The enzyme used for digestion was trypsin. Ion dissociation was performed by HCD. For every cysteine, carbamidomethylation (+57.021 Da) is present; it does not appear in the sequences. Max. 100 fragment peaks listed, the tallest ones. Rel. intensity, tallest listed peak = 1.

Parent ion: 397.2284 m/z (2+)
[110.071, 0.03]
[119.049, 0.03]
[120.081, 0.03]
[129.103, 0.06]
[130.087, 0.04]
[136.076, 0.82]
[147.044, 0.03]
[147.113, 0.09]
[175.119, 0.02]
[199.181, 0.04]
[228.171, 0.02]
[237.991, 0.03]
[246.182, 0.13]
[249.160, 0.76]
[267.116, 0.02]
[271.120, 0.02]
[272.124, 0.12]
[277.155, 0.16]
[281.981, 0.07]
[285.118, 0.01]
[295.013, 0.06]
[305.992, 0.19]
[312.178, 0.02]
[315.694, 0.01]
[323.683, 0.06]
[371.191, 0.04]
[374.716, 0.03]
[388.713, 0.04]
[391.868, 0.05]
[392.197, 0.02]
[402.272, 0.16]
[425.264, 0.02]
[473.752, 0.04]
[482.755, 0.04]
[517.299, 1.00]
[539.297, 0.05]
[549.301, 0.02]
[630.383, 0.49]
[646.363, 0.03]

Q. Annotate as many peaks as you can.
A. 147.11 is y1; 246.18 is y2; 402.27 is y4; 517.30 is y5; 630.38 is y6; 315.69 is y6^2+; 277.16 is b2; 129.10 is y1-H2O; 130.09 is y1-NH3; 228.17 is y2-H2O; 249.16 is a2; 388.71 is p-NH3^2+; 272.12 is internal-N(deam)GV; 371.19 is internal-N(deam)GVV; 136.08 is imm Y

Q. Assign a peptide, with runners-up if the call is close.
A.
1) YLN(deam)GVVK - 99%

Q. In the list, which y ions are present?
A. y1, y2, y4, y5 and y6.

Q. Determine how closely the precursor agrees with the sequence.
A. Taking 397.2264 as the calculated m/z, the error equals +5.2 ppm.